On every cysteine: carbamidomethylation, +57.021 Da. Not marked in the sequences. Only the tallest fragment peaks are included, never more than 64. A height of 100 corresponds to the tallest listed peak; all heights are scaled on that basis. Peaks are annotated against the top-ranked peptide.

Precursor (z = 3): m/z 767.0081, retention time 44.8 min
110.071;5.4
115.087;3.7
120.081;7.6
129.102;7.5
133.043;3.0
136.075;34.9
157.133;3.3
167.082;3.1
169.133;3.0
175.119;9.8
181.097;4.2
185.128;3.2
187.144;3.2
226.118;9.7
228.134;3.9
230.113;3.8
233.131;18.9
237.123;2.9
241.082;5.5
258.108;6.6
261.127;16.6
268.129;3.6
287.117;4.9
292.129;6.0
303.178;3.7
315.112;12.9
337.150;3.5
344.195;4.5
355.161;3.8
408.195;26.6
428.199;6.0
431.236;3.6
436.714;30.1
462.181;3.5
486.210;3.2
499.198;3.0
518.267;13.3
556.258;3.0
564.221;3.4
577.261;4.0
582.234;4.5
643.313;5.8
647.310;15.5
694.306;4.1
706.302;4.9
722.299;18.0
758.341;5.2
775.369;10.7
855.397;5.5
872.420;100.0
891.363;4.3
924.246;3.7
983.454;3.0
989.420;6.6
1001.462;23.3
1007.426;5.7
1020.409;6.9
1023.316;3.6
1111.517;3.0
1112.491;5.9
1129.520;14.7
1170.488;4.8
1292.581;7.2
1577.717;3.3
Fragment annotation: 872.42 [y(7)+], 136.08 [imm Y], 436.71 [y(7)++], 408.20 [b(3)+], 1001.46 [y(8)+], 233.13 [a(2)+], 722.30 [b(6)+], 261.13 [b(2)+], 647.31 [y(5)+], 1129.52 [y(9)+], 518.27 [y(4)+], 315.11 [int. PGC], 775.37 [y(6)+], 175.12 [y(1)+], 226.12 [int. PQ], 120.08 [imm F], 1292.58 [y(10)+], 989.42 [b(9)-H2O+], 258.11 [int. QE], 428.20 [y(7)-NH3++], 292.13 [int. YQ], 1112.49 [y(9)-NH3+], 1007.43 [b(9)+], 855.40 [y(7)-NH3+], 758.34 [y(6)-NH3+], 706.30 [int. PSTYQE], 1170.49 [b(10)+], 344.20 [b(3)-CH4SO+], 694.31 [a(6)+], 577.26 [int. PSTYQ], 230.11 [int. QE-CO], 355.16 [int. QEP], 303.18 [y(2)+], 431.24 [y(3)+], 462.18 [int. FPGC], 337.15 [int. QEP-H2O], 1577.72 [y(13)+], 556.26 [y(9)-H2O++], 983.45 [y(8)-H2O+], 133.04 [imm C(cam)], 499.20 [int. PGCPS], 1111.52 [y(9)-H2O+]
Rank 1: M(+15.99)IFPGCPSTYQEPQESQQR [very strong, 99%]
Modifications: oxidation on M1
Formula: C97H147N27O34S2
Bonds covered: 13 of 18
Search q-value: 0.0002
Protein: Glycinin G2 (GY2, P04405)

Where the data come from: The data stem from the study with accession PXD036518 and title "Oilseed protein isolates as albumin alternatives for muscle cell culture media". Cleaved with trypsin. Run on Orbitrap Exploris 480, fragmented with HCD.